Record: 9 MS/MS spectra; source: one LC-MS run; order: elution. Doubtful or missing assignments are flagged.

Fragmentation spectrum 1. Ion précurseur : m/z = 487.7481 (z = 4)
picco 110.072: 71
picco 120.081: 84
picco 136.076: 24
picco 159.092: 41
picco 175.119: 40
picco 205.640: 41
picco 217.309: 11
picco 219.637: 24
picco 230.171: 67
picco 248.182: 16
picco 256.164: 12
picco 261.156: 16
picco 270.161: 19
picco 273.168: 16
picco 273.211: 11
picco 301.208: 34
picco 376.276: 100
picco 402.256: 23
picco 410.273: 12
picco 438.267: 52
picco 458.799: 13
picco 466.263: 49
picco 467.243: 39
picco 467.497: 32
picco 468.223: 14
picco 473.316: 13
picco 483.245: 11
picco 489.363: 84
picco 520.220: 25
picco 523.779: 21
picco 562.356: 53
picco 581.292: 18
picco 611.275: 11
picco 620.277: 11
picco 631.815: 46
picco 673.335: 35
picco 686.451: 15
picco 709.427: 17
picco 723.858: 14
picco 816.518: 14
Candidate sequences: {"(tmt)-AHTM(ox)TDDVTFWK(tmt), carrying a sodium ion in place of a proton (+21.982 Da) at an undetermined site": "90%"}
Protein's organism: Rattus norvegicus; Measured neutral mass: 1946.963 Da
Peak annotations: 110.072 imm H, 120.081 imm F, 159.092 imm W, 219.637 b2²⁺, 230.171 cleaved tag, 261.156 b3-H2O²⁺, 270.161 b3²⁺, 273.168 y2-NH3²⁺, 273.211 a1, 301.208 b1, 376.276 y1, 410.273 a2, 438.267 b2, 483.245 parent-H2O⁴⁺, 520.220 b7²⁺, 523.779 y6²⁺, 562.356 y2, 581.292 y7²⁺, 611.275 b9-H2O²⁺, 620.277 b9²⁺, 631.815 y8²⁺, 709.427 y3

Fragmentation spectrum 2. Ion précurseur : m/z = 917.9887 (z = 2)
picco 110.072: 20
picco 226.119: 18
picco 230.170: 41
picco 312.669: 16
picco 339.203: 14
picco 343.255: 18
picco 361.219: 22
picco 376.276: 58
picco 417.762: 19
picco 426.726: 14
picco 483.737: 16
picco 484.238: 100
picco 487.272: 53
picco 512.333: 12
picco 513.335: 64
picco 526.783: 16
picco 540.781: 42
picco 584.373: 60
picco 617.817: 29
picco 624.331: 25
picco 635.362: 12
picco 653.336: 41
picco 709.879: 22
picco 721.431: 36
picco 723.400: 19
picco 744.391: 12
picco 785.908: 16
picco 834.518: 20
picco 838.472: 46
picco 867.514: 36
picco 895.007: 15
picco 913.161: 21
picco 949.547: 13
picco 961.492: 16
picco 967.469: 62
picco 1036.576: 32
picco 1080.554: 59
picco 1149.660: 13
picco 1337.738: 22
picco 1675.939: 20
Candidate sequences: {"(tmt)-LYESMN(deam)SQYLK(tmt)": "40%"}
Measured neutral mass: 1833.963 Da
Peak annotations: 230.170 cleaved tag, 343.255 b1, 376.276 y1, 635.362 b3, 867.514 y5

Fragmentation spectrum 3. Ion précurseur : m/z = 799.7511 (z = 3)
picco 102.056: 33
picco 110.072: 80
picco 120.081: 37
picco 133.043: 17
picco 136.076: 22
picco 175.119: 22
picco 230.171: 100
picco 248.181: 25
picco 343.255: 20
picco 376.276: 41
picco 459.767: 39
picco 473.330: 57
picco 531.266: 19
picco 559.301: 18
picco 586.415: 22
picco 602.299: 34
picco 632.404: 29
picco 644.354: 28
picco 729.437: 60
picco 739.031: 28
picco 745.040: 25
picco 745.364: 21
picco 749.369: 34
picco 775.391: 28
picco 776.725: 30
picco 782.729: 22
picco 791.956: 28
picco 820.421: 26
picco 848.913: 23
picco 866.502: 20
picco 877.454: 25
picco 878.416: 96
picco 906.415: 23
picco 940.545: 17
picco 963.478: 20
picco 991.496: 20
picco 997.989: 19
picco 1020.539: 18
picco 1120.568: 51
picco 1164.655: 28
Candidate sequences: no peptide assigned
Measured neutral mass: 2396.231 Da

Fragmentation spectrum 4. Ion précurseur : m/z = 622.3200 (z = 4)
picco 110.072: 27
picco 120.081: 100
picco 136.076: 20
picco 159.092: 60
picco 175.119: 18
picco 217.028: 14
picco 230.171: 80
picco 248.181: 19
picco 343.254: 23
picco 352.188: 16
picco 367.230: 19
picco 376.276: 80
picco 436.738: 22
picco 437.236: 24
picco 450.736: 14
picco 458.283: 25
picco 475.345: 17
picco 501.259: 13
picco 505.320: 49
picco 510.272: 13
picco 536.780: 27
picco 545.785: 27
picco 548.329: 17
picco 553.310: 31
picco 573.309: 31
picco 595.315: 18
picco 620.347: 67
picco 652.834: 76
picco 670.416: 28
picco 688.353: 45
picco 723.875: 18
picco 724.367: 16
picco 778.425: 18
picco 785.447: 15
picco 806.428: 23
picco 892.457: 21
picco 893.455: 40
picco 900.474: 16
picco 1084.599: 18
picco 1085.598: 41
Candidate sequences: {"(tmt)-HWPQGPSAVDAAFSWDEK(tmt)": "99%"}
Elemental formula: C109[13C]8H166N26[15N]2O32; Backbone bonds with an ion: 14 of 17; Protein's organism: Rattus norvegicus; Measured neutral mass: 2485.251 Da
Peak annotations: 110.072 imm H, 120.081 imm F, 159.092 imm W, 230.171 cleaved tag, 367.230 b1, 376.276 y1, 501.259 b7-H2O²⁺, 505.320 y2, 510.272 b7²⁺, 536.780 b8-H2O²⁺, 545.785 b8²⁺, 553.310 b2, 595.315 b9²⁺, 620.347 y3, 652.834 b10²⁺, 688.353 b11²⁺, 723.875 b12²⁺, 778.425 b4, 806.428 y4, 893.455 y5

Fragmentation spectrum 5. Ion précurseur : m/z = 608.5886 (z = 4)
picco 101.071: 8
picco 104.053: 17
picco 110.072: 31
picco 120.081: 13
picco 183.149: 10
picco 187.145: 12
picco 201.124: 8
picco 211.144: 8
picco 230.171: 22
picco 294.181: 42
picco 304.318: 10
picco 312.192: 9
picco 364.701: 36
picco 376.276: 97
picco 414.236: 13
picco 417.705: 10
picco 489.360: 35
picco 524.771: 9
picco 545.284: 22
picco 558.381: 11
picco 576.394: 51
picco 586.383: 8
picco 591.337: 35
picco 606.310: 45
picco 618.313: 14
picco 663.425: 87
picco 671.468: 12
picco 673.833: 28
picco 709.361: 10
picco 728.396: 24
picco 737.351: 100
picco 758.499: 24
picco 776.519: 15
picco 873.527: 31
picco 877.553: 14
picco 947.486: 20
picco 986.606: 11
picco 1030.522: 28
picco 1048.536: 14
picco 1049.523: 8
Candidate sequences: unknown
Measured neutral mass: 2430.325 Da

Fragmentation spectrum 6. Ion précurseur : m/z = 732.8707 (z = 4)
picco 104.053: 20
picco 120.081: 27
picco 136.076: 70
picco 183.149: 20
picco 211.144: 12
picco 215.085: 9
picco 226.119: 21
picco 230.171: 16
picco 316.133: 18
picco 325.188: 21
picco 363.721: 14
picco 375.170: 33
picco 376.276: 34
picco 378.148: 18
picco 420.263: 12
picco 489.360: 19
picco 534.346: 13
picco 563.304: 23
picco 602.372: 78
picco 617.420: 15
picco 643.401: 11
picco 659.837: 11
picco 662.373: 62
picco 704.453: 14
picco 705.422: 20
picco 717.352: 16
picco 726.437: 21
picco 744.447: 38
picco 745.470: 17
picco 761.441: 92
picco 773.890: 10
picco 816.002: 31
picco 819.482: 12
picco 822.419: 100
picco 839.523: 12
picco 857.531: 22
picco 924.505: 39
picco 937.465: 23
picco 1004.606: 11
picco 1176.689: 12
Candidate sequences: {"(tmt)-GFEVVYMTEPIDEYC(cam)VQQLK(tmt) + a sodium ion in place of a proton (+21.982 Da) (site open)": "90%"}
Measured neutral mass: 2927.454 Da
Peak annotations: 104.053 imm M, 120.081 imm F, 136.076 imm Y, 183.149 internal-PI-CO, 211.144 internal-PI, 230.171 cleaved tag, 376.276 y1, 489.360 y2, 563.304 b3, 617.420 y3, 659.837 y8²⁺, 662.373 b4, 717.352 y9²⁺, 761.441 b5, 773.890 y10²⁺, 822.419 y11²⁺, 924.505 b6, 937.465 y13²⁺

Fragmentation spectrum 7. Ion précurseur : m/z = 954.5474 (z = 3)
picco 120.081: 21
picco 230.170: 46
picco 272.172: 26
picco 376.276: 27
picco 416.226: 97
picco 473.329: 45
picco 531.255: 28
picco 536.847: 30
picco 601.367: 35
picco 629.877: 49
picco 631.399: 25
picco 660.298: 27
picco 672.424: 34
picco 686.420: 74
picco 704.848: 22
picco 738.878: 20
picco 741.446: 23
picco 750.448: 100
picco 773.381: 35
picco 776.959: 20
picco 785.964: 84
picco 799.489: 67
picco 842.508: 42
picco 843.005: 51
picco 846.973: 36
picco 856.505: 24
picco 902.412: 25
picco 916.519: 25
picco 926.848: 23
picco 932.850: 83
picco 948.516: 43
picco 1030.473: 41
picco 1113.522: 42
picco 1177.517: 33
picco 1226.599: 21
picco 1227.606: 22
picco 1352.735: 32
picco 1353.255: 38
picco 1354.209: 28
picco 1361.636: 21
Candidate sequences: {"(tmt)-AK(tmt)PALDDLGQGLMPVLEAWK(tmt) with a sodium ion in place of a proton (+21.982 Da) (unlocalised)": "40%", "(tmt)-RPPGDIMFLLVQRFGELMRK(tmt)": "20%"}
Another sequence also explains some of the peaks.
Measured neutral mass: 2860.620 Da
Peak annotations for the first candidate: 230.170 cleaved tag, 376.276 y1

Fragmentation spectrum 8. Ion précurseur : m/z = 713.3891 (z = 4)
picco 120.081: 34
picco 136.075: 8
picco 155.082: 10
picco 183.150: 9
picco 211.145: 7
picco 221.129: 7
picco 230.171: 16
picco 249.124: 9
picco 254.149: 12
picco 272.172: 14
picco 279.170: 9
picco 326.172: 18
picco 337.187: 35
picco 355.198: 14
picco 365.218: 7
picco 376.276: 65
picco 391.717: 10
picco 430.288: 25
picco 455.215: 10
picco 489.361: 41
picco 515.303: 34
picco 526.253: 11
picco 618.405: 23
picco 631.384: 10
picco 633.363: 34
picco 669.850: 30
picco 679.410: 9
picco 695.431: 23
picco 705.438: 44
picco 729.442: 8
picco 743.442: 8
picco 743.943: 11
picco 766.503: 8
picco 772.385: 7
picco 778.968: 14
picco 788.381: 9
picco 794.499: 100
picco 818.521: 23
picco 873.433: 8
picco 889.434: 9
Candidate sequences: {"(tmt)-GEVP(ox)C(cam)TVTTAFPLDEAVLSELK(tmt)": "20%", "(tmt)-GEVPC(cam)TVTTAFP(ox)LDEAVLSELK(tmt)": "15%"}
The site of the modification is ambiguous.
Measured neutral mass: 2849.527 Da
Peak annotations for the first candidate: 120.081 imm F, 230.171 cleaved tag, 326.172 internal-PLD, 376.276 y1, 455.215 internal-PLDE, 489.361 y2, 515.303 b3, 526.253 internal-PLDEA, 618.405 y3, 705.438 y4, 788.381 b5, 818.521 y5, 889.434 b6

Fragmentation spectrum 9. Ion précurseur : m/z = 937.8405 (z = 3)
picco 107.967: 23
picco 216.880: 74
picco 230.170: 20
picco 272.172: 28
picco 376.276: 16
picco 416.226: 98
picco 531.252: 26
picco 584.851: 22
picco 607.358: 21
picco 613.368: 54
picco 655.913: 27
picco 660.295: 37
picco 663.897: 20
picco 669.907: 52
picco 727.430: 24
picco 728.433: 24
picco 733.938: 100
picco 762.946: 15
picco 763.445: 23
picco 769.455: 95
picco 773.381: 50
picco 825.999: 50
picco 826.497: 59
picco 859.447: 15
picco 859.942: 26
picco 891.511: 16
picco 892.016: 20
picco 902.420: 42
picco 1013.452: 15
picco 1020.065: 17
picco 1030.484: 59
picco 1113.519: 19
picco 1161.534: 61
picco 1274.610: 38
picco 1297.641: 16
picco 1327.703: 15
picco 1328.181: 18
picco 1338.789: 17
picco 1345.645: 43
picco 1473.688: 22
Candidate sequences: {"(tmt)-LK(tmt)D(-h2o)LEEGIQALMQELEDGSPR": "35%", "(tmt)-LK(tmt)DLEE(-h2o)GIQALMQELEDGSPR": "25%", "(tmt)-LK(tmt)DLE(-h2o)EGIQALMQELEDGSPR": "25%"}
The site of the modification is ambiguous.
Protein's organism: Rattus norvegicus; Measured neutral mass: 2810.500 Da
Peak annotations for the first candidate: 230.170 cleaved tag, 272.172 y2, 416.226 y4, 531.252 y5, 584.851 b6²⁺, 613.368 b7²⁺, 660.295 y6, 669.907 b8²⁺, 733.938 b9²⁺, 769.455 b10²⁺, 773.381 y7, 825.999 b11²⁺, 826.497 b11²⁺+i, 891.511 b12²⁺, 892.016 b12²⁺+i, 902.420 y8, 1013.452 y9-NH3, 1020.065 b14²⁺, 1030.484 y9, 1161.534 y10, 1274.610 y11, 1345.645 y12, 1473.688 y13

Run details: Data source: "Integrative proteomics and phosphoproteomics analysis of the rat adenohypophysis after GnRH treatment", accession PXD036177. Sample organism: Rattus norvegicus. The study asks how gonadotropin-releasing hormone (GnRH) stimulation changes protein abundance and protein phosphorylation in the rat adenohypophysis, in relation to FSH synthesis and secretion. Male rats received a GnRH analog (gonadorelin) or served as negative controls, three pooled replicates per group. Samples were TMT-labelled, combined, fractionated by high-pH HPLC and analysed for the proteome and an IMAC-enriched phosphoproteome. Protease: trypsin. Precursors were fragmented using HCD; instrument: Q Exactive HF.